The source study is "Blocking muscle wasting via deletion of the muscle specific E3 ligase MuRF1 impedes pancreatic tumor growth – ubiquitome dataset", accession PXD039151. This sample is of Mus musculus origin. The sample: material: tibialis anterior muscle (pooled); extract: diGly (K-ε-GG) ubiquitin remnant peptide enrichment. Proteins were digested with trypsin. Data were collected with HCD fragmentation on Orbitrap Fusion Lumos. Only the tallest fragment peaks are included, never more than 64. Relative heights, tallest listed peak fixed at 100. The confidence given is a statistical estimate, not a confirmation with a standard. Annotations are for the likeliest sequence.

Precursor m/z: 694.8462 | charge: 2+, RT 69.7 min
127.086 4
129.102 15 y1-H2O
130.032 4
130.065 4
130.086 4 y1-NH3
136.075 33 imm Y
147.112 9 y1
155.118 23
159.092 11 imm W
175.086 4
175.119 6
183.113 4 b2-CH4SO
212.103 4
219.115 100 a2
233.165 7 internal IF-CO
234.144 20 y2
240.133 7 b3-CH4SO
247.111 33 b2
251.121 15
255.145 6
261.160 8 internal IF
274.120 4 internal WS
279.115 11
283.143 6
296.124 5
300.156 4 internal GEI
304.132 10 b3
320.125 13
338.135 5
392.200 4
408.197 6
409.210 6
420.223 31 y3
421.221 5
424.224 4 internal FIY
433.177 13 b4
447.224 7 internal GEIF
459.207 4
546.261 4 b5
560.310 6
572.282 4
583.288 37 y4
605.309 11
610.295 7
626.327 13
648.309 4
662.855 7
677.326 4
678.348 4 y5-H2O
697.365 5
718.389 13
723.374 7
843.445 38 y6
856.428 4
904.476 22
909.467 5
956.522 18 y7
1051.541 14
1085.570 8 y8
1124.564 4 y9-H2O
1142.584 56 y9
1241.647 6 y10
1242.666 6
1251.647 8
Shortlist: {"M(+15.99)VGEIFIYWSK": 0.99}
Modified residues: oxidation on M1
Elemental formula: C67H97N13O17S
Mass error: -4.9 ppm
Backbone bonds with an ion: 9 of 10
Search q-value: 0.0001
Species: Mus musculus
Neutral mass: 1387.678 Da
Order taken from the database: F6-I7